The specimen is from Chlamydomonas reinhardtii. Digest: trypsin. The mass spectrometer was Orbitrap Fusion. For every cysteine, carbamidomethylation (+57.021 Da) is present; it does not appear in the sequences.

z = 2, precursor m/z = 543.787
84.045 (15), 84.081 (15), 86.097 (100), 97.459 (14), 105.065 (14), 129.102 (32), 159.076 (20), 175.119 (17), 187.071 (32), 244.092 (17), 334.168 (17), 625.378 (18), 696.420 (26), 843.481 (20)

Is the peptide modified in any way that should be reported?
Negative.

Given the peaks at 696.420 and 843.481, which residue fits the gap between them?
Observed 147.061, residue mass 147.068, matched to phenylalanine (F).

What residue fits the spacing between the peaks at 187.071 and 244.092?
Difference 57.021, in line with glycine (G) (residue mass 57.021).

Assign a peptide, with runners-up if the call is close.
DAGFATHLVR
Certainty: 99%
Alternative assignments: none found

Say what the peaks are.
y1+ (175.119), y5+ (625.378), y6+ (696.420), y7+ (843.481), b2+ (187.071), b3+ (244.092), a2+ (159.076), imm. L/I (86.097)

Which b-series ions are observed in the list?
b2 and b3.